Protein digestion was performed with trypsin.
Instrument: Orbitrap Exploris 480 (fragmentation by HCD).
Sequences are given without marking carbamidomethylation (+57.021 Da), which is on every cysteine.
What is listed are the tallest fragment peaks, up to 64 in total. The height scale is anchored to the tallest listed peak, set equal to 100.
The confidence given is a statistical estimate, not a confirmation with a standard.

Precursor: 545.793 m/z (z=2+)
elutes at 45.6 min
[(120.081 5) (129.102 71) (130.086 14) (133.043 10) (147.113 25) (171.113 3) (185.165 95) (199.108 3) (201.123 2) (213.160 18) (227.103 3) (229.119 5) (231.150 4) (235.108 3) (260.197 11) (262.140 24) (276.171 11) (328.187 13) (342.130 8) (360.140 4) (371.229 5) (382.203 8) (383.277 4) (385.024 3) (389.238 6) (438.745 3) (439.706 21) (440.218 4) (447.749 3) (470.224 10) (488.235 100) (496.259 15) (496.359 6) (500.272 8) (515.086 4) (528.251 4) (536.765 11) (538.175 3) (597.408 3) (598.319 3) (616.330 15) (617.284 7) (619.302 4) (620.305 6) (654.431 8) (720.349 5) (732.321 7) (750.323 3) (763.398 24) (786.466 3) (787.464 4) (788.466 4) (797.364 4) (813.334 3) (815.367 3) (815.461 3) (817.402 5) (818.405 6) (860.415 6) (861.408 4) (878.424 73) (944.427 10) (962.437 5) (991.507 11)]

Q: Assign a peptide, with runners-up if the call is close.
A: VIDFKPEDK (99%)

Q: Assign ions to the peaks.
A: 120.081: imm(F), 129.102: y1-H2O, 130.086: y1-NH3, 147.113: y1, 185.165: a2, 199.108: internal PE-CO, 201.123: internal ID-CO, 213.160: b2, 227.103: internal PE, 229.119: internal ID, 262.140: y2, 276.171: internal FK, 328.187: b3, 342.130: internal PED, 382.203: y6²⁺, 470.224: y4-H2O, 488.235: y4, 496.259: y8²⁺, 598.319: y5-H2O, 616.330: y5, 763.398: y6, 860.415: y7-H2O, 878.424: y7, 991.507: y8
Likely also present: RILITGCPTGTGQEK/3 at m/z 544.29, with 383.277: b3, 496.359: b4, 597.408: b5, 619.302: y6, 654.431: b6, 720.349: y7, 817.402: y8